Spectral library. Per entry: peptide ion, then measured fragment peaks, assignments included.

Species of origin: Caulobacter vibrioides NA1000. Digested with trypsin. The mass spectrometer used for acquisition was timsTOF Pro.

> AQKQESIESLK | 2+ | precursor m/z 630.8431
456.256 (3.83) b4
476.272 (1.25) y4
585.297 (1.46) b5
586.806 (1.10) y10-NH3++
586.823 (1.05)
595.327 (1.33) y10++
613.326 (2.93)
622.320 (1.78) parent-NH3++
676.384 (3.27) y6
785.414 (2.15) b7
789.382 (2.44)
805.427 (5.35) y7
871.416 (1.01)
890.429 (3.10)
915.448 (1.78)
915.469 (2.22) y8-H2O
933.489 (6.11) y8
983.476 (1.63) b9-H2O
985.508 (1.82)
1061.582 (17.90) y9
1243.658 (7.94)
1260.678 (100.00) parent
ID confidence: 99%

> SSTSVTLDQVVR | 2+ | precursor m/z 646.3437
222.083 (3.81)
258.109 (6.92) b3-H2O
274.187 (3.72) y2
312.154 (3.07)
325.187 (3.16)
327.126 (3.67)
345.139 (9.94) b4-H2O
363.155 (5.71) b4
371.193 (2.85)
373.258 (6.83) y3
373.681 (3.67)
408.192 (5.75)
413.202 (2.72)
416.214 (4.50)
426.198 (10.72)
434.218 (4.06)
444.206 (22.27) b5-H2O
486.248 (3.98)
488.251 (3.41)
498.267 (4.32)
508.782 (2.64) y9++
509.293 (3.07)
510.212 (2.64)
523.238 (3.16)
532.243 (7.35)
541.804 (2.81)
545.256 (4.67) b6-H2O
550.310 (18.42) y10-H2O++
555.247 (3.29)
556.774 (3.67)
559.232 (2.98)
559.320 (5.40) y10++
560.756 (13.15)
562.753 (2.68)
563.262 (3.20) b6
583.255 (2.90)
599.323 (3.37) y5-NH3
602.824 (4.71) y11++
616.338 (27.32) y5
617.242 (4.37)
617.797 (4.89)
619.359 (2.72)
619.812 (3.16)
624.255 (2.68)
628.340 (8.56)
637.337 (9.25) parent-H2O++
638.292 (5.45)
638.831 (2.72)
640.333 (5.97)
648.222 (3.07)
704.349 (5.23)
729.421 (27.83) y6
735.334 (3.55)
746.346 (8.43)
796.426 (3.20)
830.472 (100.00) y7
929.543 (12.41) y8
971.490 (3.33)
994.323 (3.29)
1016.568 (29.88) y9
1021.512 (2.72)
1026.456 (3.59)
1117.619 (3.67) y10
1292.613 (18.59)
ID confidence: 99%

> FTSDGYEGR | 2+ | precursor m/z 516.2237
270.145 (5.46)
330.620 (7.11)
331.052 (3.92)
335.095 (5.05)
343.645 (9.07)
353.108 (5.15)
354.112 (5.67)
371.621 (5.98)
372.088 (8.04)
376.573 (7.11)
378.151 (8.14)
378.681 (4.02)
386.106 (7.32)
392.655 (8.25)
395.094 (4.53)
399.231 (6.29)
415.675 (9.69)
421.994 (7.63)
424.157 (8.14)
434.195 (5.26)
438.130 (8.66)
439.148 (6.39)
439.643 (6.91)
450.738 (8.14)
451.663 (5.46)
456.241 (4.02)
457.246 (7.63)
468.238 (8.04)
472.269 (4.53)
489.289 (5.05)
491.705 (6.49)
495.032 (9.59)
499.216 (7.84)
503.591 (7.11)
508.171 (3.71)
508.196 (7.01) b5
509.268 (9.38)
520.839 (3.71)
525.243 (6.29)
525.257 (9.69)
545.244 (5.05)
549.174 (6.60)
559.269 (4.02)
561.064 (4.12)
565.284 (4.43)
581.268 (30.20) y5
596.284 (7.94)
607.031 (5.88)
621.220 (3.92)
657.374 (4.23)
696.291 (27.12) y6
698.302 (8.04)
704.392 (4.23)
714.383 (5.77)
730.056 (5.57)
730.381 (4.02)
749.267 (3.81)
765.316 (5.26) y7-H2O
783.324 (100.00) y7
831.435 (5.88)
884.363 (13.10) y8
884.386 (12.48)
885.378 (9.90)
894.359 (7.94)
ID confidence: 99%